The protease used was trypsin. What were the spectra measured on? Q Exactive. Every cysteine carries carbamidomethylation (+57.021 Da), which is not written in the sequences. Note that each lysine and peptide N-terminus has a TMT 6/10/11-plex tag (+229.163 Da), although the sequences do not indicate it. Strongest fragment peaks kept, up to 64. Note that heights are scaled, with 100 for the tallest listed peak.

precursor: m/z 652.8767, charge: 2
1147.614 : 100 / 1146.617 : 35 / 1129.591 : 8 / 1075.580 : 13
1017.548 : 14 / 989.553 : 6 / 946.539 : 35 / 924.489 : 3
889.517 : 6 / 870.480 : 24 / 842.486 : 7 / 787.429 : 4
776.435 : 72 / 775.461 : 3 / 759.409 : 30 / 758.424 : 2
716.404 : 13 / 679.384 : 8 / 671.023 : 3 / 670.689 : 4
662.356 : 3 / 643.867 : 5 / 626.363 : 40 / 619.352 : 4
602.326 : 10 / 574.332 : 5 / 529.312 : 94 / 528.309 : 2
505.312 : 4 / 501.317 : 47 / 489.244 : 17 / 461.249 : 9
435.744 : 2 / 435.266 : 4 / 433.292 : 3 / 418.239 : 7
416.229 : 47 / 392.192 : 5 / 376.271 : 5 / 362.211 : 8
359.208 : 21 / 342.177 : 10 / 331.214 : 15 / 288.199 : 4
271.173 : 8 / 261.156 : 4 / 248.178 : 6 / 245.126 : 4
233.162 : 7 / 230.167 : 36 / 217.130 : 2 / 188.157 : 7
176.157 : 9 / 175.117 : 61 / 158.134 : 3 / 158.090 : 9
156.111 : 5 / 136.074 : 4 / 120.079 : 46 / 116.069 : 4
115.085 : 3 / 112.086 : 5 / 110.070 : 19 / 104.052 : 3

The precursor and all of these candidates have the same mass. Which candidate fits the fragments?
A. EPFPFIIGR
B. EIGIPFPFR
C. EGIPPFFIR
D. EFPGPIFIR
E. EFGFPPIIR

Candidate C. b and y ions that find a matching peak: 3 for A, 5 for B, 13 for C, 7 for D and 5 for E.

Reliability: 0.99
Fragment ions:
529.312: b(3)
776.435: y(6)
175.117: y(1)
416.229: b(2)
501.317: a(3)
120.079: imm. F
626.363: b(4)
230.167: tag ion
946.539: y(8)
759.409: y(6)-NH3
870.480: b(6)
359.208: b(1)
489.244: internal-PPFF
331.214: a(1)
1017.548: b(7)
602.326: internal-PPFFI
342.177: internal-PPF
158.090: y(1)-NH3
271.173: y(2)-NH3
679.384: y(5)
842.486: a(6)
418.239: y(3)-NH3
233.162: internal-FI-CO
989.553: a(7)
889.517: y(7)
392.192: internal-PFF
643.867: precursor-H2O^2+
112.086: imm. R-NH3
261.156: internal-FI
435.266: y(3)
245.126: internal-PF
288.199: y(2)
662.356: y(5)-NH3
217.130: internal-PF-CO